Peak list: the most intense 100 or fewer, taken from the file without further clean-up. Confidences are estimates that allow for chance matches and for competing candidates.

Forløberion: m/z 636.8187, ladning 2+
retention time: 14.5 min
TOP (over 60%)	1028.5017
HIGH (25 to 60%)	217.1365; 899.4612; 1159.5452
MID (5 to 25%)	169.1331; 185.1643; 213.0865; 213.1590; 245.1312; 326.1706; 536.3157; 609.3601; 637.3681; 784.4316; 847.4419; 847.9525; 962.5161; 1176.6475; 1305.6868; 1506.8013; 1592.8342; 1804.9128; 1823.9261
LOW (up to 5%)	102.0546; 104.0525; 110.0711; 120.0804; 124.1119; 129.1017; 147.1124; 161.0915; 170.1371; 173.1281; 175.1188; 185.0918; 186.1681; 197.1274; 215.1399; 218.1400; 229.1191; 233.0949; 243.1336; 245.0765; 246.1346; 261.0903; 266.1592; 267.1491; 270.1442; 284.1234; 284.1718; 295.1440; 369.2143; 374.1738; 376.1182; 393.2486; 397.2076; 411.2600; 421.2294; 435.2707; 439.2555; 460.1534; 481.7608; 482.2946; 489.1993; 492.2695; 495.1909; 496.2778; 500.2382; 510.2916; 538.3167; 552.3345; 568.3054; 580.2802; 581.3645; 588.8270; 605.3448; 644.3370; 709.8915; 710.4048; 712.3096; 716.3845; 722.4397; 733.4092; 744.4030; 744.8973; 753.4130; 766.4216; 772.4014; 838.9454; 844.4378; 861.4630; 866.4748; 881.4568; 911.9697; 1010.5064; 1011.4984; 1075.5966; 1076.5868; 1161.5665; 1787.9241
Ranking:
1. IMEDFTTFLR (near certain)
Share of listed intensity explained: 50%
Bonds covered: 7 of 9
Matched peaks:
175.1188,y1
435.2707,y3
536.3157,y4
784.4316,y6
899.4612,y7
1028.5017,y8
1159.5452,y9
580.2802,y9++
245.1312,b2
374.1738,b3
489.1993,b4
766.4216,y6-H2O
881.4568,y7-H2O
217.1365,a2
233.0949,internal ME-CO
245.0765,internal ED
261.0903,internal ME
376.1182,internal MED
102.0546,imm. E
104.0525,imm. M
120.0804,imm. F
218.1400,a2 M+1
246.1346,b2 M+1

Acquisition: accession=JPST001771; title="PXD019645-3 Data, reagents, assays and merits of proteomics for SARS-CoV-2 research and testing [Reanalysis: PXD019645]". Protease for the digest: trypsin. Spectra from Orbitrap Fusion Lumos.